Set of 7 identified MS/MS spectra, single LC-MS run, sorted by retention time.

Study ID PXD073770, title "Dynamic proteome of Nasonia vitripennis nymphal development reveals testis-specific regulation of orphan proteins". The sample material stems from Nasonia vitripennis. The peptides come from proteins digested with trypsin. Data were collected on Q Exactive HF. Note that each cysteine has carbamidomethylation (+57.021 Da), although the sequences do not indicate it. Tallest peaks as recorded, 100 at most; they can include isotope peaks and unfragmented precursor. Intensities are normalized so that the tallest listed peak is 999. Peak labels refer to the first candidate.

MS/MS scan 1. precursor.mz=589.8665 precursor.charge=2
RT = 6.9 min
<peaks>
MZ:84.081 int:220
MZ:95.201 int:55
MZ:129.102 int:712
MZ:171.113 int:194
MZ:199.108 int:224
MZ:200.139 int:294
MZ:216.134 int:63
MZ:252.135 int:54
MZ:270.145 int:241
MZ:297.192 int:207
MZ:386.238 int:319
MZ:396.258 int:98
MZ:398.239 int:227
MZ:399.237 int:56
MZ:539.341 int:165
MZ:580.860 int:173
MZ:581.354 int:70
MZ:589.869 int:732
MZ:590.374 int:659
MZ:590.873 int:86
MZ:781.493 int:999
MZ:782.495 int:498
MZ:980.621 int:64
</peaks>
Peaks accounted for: 386.238 [y4], 781.493 [y8], 980.621 [y10], 539.341 [y11(2+)], 199.108 [b2], 270.145 [b3], 398.239 [b4], 129.102 [y1-H2O], 200.139 [y2-H2O], 252.135 [b3-H2O], 171.113 [a2], 580.860 [prec-H2O(2+)], 581.354 [prec-NH3(2+)], 297.192 [internal PAK], 396.258 [internal AKPV], 84.081 [K-NH3 immonium], 782.495 [y8 M+1]
Assignment: TPAKPVAKPAAK
Estimated confidence: fairly confident
Not ruled out: none

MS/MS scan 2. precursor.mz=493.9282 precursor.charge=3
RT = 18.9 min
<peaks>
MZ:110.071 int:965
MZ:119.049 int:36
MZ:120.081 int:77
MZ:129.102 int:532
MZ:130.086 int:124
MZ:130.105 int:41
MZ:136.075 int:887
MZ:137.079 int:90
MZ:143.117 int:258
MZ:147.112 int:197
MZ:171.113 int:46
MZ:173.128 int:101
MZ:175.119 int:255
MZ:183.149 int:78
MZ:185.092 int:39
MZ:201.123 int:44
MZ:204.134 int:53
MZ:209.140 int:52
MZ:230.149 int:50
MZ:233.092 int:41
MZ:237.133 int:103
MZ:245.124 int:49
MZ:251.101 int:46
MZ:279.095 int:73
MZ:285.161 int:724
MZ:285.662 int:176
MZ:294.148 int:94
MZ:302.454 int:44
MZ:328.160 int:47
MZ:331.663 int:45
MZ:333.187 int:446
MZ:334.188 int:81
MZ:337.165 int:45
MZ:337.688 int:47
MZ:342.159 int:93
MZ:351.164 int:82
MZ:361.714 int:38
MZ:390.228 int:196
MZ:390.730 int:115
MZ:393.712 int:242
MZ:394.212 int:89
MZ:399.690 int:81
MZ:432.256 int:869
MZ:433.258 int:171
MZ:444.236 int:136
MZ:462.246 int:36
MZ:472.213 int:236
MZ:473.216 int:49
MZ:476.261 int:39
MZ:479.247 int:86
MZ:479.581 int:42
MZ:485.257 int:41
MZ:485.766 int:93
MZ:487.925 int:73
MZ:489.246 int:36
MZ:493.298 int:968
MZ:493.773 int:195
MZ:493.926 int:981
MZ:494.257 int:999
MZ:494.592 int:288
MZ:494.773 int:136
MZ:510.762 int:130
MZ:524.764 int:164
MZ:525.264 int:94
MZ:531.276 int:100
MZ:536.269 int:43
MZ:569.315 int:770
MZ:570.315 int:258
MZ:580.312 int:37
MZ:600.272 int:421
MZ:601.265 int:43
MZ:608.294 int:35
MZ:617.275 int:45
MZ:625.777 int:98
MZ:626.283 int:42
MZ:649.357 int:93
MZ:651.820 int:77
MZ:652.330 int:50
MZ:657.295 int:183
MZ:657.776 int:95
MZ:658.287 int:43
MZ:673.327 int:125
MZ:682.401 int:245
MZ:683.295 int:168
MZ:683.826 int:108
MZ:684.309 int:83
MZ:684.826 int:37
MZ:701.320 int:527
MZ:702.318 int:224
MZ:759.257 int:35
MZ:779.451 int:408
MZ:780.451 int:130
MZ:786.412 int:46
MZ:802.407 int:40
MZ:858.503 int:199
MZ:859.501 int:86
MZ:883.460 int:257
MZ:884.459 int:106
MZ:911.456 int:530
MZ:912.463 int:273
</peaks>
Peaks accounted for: 175.119 [y1], 333.187 [y3], 432.256 [y4], 569.315 [y5], 285.161 [y5(2+)], 682.401 [y6], 779.451 [y7], 390.228 [y7(2+)], 472.213 [b4], 600.272 [b5], 701.320 [b6], 351.164 [b6(2+)], 399.690 [b7(2+)], 911.456 [b8], 524.764 [b9(2+)], 245.124 [y2-NH3], 342.159 [b6-H2O(2+)], 673.327 [a6], 883.460 [a8], 487.925 [prec-H2O(3+)], 493.926 [prec(3+)], 143.117 [internal VA-CO], 171.113 [internal VA], 209.140 [internal HV-CO], 237.133 [internal HV], 110.071 [H immonium], 285.662 [y5(2+) M+1], 334.188 [y3 M+1], 390.730 [y7(2+) M+1], 433.258 [y4 M+1], 473.216 [b4 M+1], 494.257 [prec(3+) M+1], 494.592 [prec(3+) M+2], 525.264 [b9(2+) M+1], 570.315 [y5 M+1], 702.318 [b6 M+1], 780.451 [y7 M+1], 884.459 [a8 M+1], 912.463 [b8 M+1]
Assignment: AREDQTPLHVASR
Estimated confidence: confident
Not ruled out: none

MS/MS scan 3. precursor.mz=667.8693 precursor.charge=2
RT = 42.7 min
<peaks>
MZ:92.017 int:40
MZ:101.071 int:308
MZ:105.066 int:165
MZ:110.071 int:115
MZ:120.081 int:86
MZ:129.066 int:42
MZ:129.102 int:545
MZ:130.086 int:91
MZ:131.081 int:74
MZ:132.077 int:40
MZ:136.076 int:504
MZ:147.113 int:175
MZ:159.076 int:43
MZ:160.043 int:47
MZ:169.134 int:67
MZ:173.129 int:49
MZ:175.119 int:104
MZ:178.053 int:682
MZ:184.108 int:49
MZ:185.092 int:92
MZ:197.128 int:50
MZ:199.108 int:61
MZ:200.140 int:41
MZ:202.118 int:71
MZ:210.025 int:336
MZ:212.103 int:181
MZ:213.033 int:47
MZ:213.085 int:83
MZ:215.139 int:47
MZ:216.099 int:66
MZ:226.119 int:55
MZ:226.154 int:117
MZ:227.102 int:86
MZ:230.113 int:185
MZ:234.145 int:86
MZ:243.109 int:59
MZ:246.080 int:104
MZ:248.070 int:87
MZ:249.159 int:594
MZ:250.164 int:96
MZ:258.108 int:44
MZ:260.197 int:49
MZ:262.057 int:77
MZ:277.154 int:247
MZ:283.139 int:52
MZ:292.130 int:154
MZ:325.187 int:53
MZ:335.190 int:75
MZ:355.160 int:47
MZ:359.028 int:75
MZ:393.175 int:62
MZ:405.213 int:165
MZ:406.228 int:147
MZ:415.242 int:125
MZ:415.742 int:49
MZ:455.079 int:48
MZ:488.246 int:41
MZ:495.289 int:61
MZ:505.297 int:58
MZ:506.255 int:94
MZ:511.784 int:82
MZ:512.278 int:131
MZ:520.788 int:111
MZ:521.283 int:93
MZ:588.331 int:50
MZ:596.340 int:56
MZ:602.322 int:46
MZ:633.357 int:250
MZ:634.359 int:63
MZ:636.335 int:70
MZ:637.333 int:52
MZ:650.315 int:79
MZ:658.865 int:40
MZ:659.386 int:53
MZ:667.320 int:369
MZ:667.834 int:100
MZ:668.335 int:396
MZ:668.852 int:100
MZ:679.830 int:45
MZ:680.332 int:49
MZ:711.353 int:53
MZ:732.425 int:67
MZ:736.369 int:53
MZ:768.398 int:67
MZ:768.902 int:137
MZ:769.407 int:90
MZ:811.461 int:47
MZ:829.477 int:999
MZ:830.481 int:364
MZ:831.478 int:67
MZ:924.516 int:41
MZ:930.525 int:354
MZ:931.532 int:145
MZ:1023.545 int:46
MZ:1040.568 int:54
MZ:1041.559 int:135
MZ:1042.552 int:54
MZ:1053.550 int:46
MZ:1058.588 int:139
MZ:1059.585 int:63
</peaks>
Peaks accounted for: 147.113 [y1], 234.145 [y2], 335.190 [y3], 406.228 [y4], 505.297 [y5], 633.357 [y7], 732.425 [y8], 829.477 [y9], 415.242 [y9(2+)], 930.525 [y10], 1058.588 [y11], 277.154 [b2], 405.213 [b3], 506.255 [b4], 129.102 [y1-H2O], 130.086 [y1-NH3], 811.461 [y9-H2O], 1040.568 [y11-H2O], 1041.559 [y11-NH3], 520.788 [y11-H2O(2+)], 521.283 [y11-NH3(2+)], 602.322 [y12-H2O(2+)], 488.246 [b4-H2O], 249.159 [a2], 658.865 [prec-H2O(2+)], 129.066 [internal GA], 169.134 [internal PV-CO], 197.128 [internal PV], 199.108 [internal TP], 202.118 [internal QT-CO], 212.103 [internal QT-H2O], 230.113 [internal QT], 292.130 [internal YQ], 325.187 [internal PVGA], 393.175 [internal YQT], 495.289 [internal PVGAVA], 101.071 [Q immonium], 136.076 [Y immonium], 250.164 [a2 M+1], 415.742 [y9(2+) M+1], 634.359 [y7 M+1], 830.481 [y9 M+1], 831.478 [y9 M+2], 931.532 [y10 M+1], 1059.585 [y11 M+1]
Assignment: LYQTPVGAVATSK
Estimated confidence: confident
Not ruled out: none

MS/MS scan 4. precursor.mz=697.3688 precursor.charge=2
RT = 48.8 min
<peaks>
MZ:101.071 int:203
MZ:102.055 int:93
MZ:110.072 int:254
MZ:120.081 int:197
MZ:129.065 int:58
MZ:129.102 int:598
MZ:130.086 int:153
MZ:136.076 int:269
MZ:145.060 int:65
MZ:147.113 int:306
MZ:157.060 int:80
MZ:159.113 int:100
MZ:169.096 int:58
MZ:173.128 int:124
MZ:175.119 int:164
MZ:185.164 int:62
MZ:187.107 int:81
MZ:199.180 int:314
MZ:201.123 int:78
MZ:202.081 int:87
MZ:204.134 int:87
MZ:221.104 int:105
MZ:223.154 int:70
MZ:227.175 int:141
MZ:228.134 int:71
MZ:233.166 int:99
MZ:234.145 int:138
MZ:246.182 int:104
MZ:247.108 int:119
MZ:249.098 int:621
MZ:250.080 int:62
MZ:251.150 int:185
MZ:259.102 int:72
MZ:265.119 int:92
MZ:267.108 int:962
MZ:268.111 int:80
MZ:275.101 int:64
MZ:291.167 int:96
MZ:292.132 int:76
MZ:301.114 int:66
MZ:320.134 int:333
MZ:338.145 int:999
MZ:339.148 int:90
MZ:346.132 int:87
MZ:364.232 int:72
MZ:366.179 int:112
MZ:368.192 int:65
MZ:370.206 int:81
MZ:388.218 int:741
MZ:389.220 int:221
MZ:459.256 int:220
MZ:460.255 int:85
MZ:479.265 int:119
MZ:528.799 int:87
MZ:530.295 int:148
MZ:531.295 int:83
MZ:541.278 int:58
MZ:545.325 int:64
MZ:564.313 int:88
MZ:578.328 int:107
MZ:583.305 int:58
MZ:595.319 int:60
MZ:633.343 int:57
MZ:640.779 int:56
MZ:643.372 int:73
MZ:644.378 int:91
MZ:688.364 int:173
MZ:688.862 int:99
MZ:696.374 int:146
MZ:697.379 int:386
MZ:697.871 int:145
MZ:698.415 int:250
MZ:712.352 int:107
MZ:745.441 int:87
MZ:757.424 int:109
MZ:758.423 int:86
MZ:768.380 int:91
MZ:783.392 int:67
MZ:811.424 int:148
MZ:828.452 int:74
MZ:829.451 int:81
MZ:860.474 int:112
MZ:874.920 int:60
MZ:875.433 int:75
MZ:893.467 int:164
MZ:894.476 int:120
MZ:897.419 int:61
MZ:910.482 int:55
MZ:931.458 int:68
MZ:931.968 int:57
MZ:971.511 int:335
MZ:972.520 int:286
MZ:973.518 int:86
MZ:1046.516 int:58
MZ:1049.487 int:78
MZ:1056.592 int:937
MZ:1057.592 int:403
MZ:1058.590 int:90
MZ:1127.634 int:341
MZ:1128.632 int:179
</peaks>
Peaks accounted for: 147.113 [y1], 246.182 [y2], 545.325 [y5], 745.441 [y7], 860.474 [y8], 1056.592 [y10], 528.799 [y10(2+)], 1127.634 [y11], 564.313 [y11(2+)], 267.108 [b2], 338.145 [b3], 1049.487 [b10], 129.102 [y1-H2O], 130.086 [y1-NH3], 249.098 [b2-H2O], 320.134 [b3-H2O], 102.055 [a1], 688.364 [prec-H2O(2+)], 169.096 [internal AP], 173.128 [internal SL-CO], 201.123 [internal SL], 583.305 [internal PVDSLA], 110.072 [H immonium], 268.111 [b2 M+1], 339.148 [b3 M+1], 688.862 [prec-H2O(2+) M+1], 1057.592 [y10 M+1], 1058.590 [y10 M+2], 1128.632 [y11 M+1]
Assignment: EHAPVDSLAEVVK
Estimated confidence: confident
Not ruled out: none

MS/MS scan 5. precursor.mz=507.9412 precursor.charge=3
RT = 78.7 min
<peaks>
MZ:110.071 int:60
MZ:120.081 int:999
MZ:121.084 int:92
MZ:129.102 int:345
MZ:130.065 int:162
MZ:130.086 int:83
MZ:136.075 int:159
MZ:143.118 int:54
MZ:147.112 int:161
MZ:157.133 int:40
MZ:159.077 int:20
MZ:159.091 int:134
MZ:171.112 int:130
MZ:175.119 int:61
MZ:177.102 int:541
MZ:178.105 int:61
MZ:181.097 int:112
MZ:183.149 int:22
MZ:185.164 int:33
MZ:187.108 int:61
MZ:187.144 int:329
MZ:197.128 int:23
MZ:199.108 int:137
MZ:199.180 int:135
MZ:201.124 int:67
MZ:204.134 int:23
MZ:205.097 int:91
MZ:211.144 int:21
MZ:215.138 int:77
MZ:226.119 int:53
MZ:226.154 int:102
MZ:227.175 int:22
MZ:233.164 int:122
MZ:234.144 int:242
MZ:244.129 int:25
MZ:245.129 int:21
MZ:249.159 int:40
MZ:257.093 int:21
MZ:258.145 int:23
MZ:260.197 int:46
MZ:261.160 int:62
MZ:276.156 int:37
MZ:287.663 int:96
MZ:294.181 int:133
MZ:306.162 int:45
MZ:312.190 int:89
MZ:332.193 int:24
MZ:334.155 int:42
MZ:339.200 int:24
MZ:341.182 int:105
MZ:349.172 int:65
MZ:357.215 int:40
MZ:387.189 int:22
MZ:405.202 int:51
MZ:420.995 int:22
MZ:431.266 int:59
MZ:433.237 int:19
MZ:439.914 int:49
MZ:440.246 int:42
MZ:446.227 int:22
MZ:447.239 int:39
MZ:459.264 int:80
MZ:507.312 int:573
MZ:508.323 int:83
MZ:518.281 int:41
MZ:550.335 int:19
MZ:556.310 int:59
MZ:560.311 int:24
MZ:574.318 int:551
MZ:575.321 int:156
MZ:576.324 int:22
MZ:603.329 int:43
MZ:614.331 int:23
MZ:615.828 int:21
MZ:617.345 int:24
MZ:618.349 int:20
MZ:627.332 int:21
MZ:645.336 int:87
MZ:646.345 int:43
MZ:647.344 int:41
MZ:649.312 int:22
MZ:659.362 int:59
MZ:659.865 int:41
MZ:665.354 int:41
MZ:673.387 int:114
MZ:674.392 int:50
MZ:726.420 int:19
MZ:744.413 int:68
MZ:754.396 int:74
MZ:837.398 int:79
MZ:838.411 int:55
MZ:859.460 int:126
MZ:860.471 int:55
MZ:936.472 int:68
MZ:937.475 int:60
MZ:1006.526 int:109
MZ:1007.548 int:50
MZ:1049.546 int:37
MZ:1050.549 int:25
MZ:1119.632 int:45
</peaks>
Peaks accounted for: 147.112 [y1], 234.144 [y2], 349.172 [y3], 574.318 [y5], 287.663 [y5(2+)], 673.387 [y6], 859.460 [y7], 1006.526 [y8], 560.311 [y9(2+)], 659.362 [y11(2+)], 439.914 [y11(3+)], 205.097 [b2], 129.102 [y1-H2O], 130.086 [y1-NH3], 556.310 [y5-H2O], 645.336 [b6-H2O], 177.102 [a2], 171.112 [internal PT-CO], 181.097 [internal PT-H2O], 187.144 [internal TL-CO], 197.128 [internal VP], 199.108 [internal PT], 215.138 [internal TL], 226.154 [internal PK], 233.164 [internal LF-CO], 244.129 [internal KD], 245.129 [internal FP], 261.160 [internal LF], 294.181 [internal PTL-H2O], 306.162 [internal FW-CO], 312.190 [internal PTL], 334.155 [internal FW], 341.182 [internal PKD], 440.246 [internal VPKD], 447.239 [internal LFW], 120.081 [F immonium], 159.091 [W immonium], 121.084 [F immonium M+1], 178.105 [a2 M+1], 575.321 [y5 M+1], 576.324 [y5 M+2], 659.865 [y11(2+) M+1], 674.392 [y6 M+1]
Assignment: GFPTLFWVPKDSK
Estimated confidence: confident
Not ruled out: none

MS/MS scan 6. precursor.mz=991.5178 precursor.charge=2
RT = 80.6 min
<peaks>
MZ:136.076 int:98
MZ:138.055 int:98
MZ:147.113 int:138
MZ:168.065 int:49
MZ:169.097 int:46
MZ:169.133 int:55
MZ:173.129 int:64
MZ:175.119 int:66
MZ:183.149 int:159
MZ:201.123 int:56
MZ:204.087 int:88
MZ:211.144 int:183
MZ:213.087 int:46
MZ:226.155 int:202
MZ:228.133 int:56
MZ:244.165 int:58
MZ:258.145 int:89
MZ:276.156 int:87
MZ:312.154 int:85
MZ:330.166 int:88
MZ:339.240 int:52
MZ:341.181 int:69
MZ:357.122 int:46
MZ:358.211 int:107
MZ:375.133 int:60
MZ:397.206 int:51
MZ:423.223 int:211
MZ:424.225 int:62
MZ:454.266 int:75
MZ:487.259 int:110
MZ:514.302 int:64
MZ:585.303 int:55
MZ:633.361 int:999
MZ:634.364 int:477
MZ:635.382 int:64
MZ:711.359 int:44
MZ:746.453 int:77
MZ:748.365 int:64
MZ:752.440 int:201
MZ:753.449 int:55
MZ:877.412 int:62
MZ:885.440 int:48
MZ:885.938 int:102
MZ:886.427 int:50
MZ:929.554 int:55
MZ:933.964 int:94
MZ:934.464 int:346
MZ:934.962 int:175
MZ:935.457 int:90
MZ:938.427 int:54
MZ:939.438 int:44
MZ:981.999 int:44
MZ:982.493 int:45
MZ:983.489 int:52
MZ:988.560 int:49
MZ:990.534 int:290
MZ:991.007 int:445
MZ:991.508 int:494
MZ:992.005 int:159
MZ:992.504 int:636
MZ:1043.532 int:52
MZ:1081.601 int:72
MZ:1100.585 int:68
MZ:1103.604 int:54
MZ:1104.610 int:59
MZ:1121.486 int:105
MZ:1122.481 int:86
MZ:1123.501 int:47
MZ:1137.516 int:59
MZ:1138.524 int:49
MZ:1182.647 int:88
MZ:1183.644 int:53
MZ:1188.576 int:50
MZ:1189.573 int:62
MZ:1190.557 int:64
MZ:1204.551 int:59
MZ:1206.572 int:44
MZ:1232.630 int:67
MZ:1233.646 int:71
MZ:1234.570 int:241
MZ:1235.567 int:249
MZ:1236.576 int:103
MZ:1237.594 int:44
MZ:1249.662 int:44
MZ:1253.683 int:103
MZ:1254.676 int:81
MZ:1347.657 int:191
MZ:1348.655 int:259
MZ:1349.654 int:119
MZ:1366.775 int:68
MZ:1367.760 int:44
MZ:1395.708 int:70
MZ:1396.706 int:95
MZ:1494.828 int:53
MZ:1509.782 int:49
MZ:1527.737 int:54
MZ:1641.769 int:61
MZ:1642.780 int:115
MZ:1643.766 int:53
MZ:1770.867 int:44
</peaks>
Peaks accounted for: 175.119 [y1], 752.440 [y7], 1081.601 [y10], 1182.647 [y11], 1253.683 [y12], 1366.775 [y13], 1494.828 [y14], 375.133 [b3], 357.122 [b3-H2O], 753.449 [y7 M+1], 1183.644 [y11 M+1], 1254.676 [y12 M+1]
Assignment: EMNIQLATSEIPGVNPIR
Estimated confidence: fairly confident
Not ruled out: none

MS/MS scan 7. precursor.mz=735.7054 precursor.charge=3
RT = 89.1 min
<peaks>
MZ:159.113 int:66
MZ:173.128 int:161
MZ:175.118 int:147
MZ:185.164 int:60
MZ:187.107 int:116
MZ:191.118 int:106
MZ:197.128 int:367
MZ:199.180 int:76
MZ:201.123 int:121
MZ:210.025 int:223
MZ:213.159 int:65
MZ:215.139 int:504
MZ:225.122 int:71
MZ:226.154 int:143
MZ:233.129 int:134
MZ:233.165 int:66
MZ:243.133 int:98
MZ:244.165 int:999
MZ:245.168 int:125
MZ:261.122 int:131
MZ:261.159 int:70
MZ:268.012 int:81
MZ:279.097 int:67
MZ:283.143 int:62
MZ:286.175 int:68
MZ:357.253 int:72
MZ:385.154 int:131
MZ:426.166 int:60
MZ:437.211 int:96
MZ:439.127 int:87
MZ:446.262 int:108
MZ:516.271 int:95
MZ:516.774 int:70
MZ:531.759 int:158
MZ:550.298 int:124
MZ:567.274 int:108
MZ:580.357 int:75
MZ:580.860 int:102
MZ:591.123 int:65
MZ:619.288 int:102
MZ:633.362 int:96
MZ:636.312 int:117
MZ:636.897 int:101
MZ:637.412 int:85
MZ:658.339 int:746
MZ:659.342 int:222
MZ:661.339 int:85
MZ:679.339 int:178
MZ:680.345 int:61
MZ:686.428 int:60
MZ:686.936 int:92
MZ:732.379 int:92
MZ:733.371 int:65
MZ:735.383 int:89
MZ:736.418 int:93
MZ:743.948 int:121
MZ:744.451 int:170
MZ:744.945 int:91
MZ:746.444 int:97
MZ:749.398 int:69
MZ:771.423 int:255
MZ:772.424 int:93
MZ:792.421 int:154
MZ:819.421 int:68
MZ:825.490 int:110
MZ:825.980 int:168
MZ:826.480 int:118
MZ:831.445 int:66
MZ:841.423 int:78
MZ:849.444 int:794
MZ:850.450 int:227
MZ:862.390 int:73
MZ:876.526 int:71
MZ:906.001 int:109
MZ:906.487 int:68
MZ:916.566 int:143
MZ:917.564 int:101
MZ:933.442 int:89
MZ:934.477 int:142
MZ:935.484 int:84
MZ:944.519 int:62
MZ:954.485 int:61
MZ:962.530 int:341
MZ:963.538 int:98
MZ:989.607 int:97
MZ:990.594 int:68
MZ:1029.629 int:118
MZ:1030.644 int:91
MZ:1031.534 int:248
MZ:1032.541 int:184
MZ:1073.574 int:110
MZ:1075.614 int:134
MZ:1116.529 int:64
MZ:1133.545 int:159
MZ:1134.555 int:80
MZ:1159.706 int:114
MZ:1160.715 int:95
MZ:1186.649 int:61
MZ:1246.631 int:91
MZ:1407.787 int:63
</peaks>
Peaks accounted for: 446.262 [y4], 658.339 [y6], 771.423 [y7], 934.477 [y8], 1031.534 [y9], 516.271 [y9(2+)], 636.312 [b6], 749.398 [b7], 619.288 [b6-NH3], 732.379 [b7-NH3], 191.118 [a2], 516.774 [y9(2+) M+1], 659.342 [y6 M+1], 772.424 [y7 M+1], 935.484 [y8 M+1], 1032.541 [y9 M+1]
Assignment: AFGFNVIFYDPYLPDGIEK
Estimated confidence: confident
Not ruled out: none